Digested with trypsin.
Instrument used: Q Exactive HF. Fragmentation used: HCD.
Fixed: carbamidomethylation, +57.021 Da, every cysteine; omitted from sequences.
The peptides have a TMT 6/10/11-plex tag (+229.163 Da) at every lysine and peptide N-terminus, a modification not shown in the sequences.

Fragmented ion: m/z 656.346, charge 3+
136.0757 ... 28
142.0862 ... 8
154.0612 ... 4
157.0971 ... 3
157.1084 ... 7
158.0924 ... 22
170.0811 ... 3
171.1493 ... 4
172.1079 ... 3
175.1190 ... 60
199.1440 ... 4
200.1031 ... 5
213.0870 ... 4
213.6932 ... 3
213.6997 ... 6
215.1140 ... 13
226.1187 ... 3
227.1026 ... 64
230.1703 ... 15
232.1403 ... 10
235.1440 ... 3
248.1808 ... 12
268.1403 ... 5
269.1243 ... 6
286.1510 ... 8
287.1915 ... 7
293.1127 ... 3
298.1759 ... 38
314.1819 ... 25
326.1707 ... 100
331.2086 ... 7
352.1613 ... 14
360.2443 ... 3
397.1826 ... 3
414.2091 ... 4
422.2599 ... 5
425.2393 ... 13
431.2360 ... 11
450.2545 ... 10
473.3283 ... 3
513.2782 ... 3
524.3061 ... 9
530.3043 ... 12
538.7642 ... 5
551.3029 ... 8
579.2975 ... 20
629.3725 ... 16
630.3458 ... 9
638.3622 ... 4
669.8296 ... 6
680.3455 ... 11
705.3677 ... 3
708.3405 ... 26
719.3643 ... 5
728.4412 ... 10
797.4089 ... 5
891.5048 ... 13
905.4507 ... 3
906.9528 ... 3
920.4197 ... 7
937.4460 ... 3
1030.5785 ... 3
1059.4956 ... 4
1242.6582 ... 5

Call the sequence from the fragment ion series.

A precursor at m/z 656.346 with charge 3+ means a neutral mass of 1966.016 Da.

The y series goes from the C-terminus, and its starting value is water plus a proton (19.018):
y1 175.1190: +156.1012 = R
y(n) 431.2360: +256.1170 = tentatively Q + Q
y(n) 530.3043: +99.0683 = V
y(n) 629.3725: +99.0682 = V
y(n) 728.4412: +99.0687 = V
y(n) 891.5048: +163.0636 = Y
Spacing between the final y ion and MH+: 1075.52 = a gap of unknown composition

b series (read from the N-terminus; start 1.007, a proton):
b1 287.1915: +286.1842 = G with the terminal +229.16
b2 450.2545: +163.0630 = Y
b3 579.2975: +129.0430 = E
b4 708.3405: +129.0430 = E
b6 920.4197: +212.0792 = a gap that could be D + P

Between the cleavages of b 920.4197 and y 891.5048, by the precursor mass: 156.11 = R

From these steps alone: GYEE(212.0792 Da)RYVVV(256.1170 Da)R.

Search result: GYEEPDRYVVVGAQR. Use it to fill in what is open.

- PD: calculated 212.080, observed 212.0792
- GAQ: calculated 256.117, observed 256.1170
The whole peptide comes to 1966.011 Da, against 1966.016 measured.

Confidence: 99%
Matched peaks: 227.1026 -> internal EP; 175.1190 -> y1; 136.0757 -> immonium Y; 708.3405 -> b4; 158.0924 -> y1-NH3; 579.2975 -> b3; 629.3725 -> y6; 230.1703 -> whole tag; 891.5048 -> y8; 530.3043 -> y5; 680.3455 -> a4; 431.2360 -> y4; 728.4412 -> y7; 450.2545 -> b2; 524.3061 -> y9++; 630.3458 -> y11++; 551.3029 -> a3; 286.1510 -> y2-NH3; 157.1084 -> y1-H2O; 920.4197 -> b6; 287.1915 -> b1; 669.8296 -> b9++; 422.2599 -> a2; 538.7642 -> b7++; 797.4089 -> b12++; 1242.6582 -> y11-NH3; 719.3643 -> b10++; 200.1031 -> internal AQ; 171.1493 -> internal VV-CO; 1059.4956 -> b7-NH3; 199.1440 -> internal VV; 414.2091 -> y4-NH3; 213.0870 -> internal PD; 513.2782 -> y5-NH3; 293.1127 -> internal YE; 157.0971 -> internal VG; 172.1079 -> internal AQ-CO; 1030.5785 -> y9-NH3